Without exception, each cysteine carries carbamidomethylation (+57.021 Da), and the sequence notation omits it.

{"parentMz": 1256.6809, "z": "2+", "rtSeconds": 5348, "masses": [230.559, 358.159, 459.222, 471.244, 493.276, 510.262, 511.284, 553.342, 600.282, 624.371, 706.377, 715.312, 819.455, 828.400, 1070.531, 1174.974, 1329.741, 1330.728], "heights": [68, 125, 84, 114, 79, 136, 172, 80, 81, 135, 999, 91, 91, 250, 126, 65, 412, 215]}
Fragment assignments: 706.377 = y6, 1329.741 = y13, 828.400 = b7, 511.284 = internal PAASLA, 510.262 = y4, 1070.531 = b9, 358.159 = internal LED, 471.244 = b4, 819.455 = y7, 459.222 = internal PVFD
Peptide call: ILEDLEDIEIPAASLAIPVFDTK
Conf.: 0.90
Calculated mass: 2511.3360 Da; Error: +4.5 ppm; Intensity explained: 75%; Precursor neutral mass: 2511.347 Da; Order taken from the database: I1-D4, L5-D7, I8-E9, P11-A16, P18-V19, F20-K23

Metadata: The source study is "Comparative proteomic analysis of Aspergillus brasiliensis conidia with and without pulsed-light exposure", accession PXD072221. The material is from Aspergillus brasiliensis CBS 101740. Sample conditions: strain: CBS 101740; material: conidia; treatment: untreated control; dose: 0 J/cm2. Peptides were generated by digestion with trypsin. The peptides were measured on Q Exactive HF.